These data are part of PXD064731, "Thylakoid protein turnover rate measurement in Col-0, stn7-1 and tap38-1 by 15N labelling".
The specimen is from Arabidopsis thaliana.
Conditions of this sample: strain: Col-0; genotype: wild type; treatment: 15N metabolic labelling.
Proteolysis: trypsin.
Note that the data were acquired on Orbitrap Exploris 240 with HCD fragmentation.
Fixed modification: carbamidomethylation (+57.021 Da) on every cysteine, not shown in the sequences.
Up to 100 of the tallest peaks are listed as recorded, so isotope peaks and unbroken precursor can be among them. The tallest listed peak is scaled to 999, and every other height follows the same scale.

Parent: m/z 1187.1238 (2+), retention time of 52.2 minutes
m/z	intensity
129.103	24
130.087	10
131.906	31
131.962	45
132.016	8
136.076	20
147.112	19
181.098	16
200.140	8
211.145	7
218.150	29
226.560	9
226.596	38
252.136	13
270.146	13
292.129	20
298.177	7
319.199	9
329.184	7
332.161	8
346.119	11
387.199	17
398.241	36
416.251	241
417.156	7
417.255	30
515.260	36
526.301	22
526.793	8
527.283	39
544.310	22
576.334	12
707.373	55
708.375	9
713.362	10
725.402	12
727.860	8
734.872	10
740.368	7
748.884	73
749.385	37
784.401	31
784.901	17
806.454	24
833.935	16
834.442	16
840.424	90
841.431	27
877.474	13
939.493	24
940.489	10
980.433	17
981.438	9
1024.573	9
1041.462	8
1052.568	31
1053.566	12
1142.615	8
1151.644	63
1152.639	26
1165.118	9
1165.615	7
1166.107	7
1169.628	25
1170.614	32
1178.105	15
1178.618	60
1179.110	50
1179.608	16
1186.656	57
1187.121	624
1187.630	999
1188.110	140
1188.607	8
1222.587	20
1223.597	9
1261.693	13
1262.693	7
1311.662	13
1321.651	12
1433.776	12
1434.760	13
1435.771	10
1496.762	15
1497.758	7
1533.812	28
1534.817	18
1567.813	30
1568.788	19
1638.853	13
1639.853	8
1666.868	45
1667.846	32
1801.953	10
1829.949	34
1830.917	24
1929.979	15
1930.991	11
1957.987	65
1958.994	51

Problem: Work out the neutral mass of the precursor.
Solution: Mass (neutral) 2372.233 Da, computed as (m/z − 1.00728) × 2.

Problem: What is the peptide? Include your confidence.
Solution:
- RTEQPLDVLVCNAAVYQPTAK: near certain, 99%

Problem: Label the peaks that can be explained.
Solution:
y1-H2O	129.103
y1-NH3	130.087
imm(Y)	136.076
y1	147.112
y2-H2O	200.140
int. PL	211.145
y2	218.150
int. PTA-H2O	252.136
int. PTA	270.146
int. YQ	292.129
y3	319.199
int. CNA	346.119
b3	387.199
y4-H2O	398.241
y4	416.251
int. CNAA	417.156
y4 iso1	417.255
b4	515.260
y5-H2O	526.301
y5-NH3	527.283
y5	544.310
b10(2+)	576.334
y6	707.373
y6 iso1	708.375
b12(2+)	713.362
b6	725.402
b13-NH3(2+)	740.368
b13(2+)	748.884
b13(2+) iso1	749.385
b14(2+)	784.401
b14(2+) iso1	784.901
y7	806.454
b15(2+)	833.935
b15(2+) iso1	834.442
b7	840.424
b7 iso1	841.431
y8	877.474
b8	939.493
b8 iso1	940.489
b9	1052.568
b9 iso1	1053.566
b10	1151.644
b10 iso1	1152.639
prec-H2O(2+)	1178.105
prec-NH3(2+)	1178.618
prec-NH3(2+) iso1	1179.110
prec-NH3(2+) iso2	1179.608
prec(2+)	1187.121
prec(2+) iso1	1187.630
y11	1222.587
y11 iso1	1223.597
b11	1311.662
y12	1321.651
y13	1434.760
y13 iso1	1435.771
b13	1496.762
b13 iso1	1497.758
y14	1533.812
y14 iso1	1534.817
b14	1567.813
b15	1666.868
b16	1829.949
a17	1929.979
a17 iso1	1930.991
b17	1957.987
b17 iso1	1958.994

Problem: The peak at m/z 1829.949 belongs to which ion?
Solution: The ion observed at m/z 1829.949 is b16. It represents the first 16 residues (RTEQPLDVLVCNAAVY), charge 1+.

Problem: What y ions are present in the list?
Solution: y1, y2, y3, y4, y5, y6, y7, y8, y11, y12, y13 and y14.

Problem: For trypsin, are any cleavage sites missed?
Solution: Missed sites: 1, after R1.

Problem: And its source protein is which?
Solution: Protochlorophyllide reductase C, chloroplastic (PORC, O48741), residues 163 to 183; the same sequence is also encoded elsewhere (other genes: 1).